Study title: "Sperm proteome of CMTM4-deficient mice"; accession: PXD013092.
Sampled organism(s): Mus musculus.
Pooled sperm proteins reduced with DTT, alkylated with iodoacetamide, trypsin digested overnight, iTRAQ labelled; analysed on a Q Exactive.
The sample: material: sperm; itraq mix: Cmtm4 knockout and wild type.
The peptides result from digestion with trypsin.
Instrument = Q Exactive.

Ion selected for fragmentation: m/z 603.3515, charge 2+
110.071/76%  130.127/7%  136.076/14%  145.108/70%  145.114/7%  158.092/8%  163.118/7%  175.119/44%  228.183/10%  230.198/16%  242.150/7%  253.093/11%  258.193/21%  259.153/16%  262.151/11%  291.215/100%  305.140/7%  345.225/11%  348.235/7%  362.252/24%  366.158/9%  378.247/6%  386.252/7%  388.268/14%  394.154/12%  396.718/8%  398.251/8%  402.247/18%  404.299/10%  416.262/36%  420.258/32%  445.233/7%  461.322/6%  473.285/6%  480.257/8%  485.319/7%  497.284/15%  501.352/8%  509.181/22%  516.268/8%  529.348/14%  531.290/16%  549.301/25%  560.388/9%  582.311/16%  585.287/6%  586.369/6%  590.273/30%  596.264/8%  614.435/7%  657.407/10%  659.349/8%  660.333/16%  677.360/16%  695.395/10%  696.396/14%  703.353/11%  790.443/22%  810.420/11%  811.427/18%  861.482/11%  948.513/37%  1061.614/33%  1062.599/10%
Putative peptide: (+144.10)-LSALQEEK(+144.10)
Confidence: 99%
Close rivals: none found
Elemental formula: C47[13C]6H92N12[15N]2O17 | Cleavages seen: 7 of 7 | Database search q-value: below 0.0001 | Taxon: Mus musculus | Measured neutral mass: 1204.688 Da | Order not fixed by the main ion series: none
Peak identities: 145.11 = whole tag; 230.20 = a1; 258.19 = b1; 291.22 = y1; 345.23 = b2; 388.27 = a3; 398.25 = b3-18; 402.25 = y2-18; 416.26 = b3; 420.26 = y2; 501.35 = a4; 529.35 = b4; 531.29 = y3-18; 549.30 = y3; 657.41 = b5; 659.35 = y4-18; 660.33 = y4-17; 677.36 = y4; 790.44 = y5; 861.48 = y6; 948.51 = y7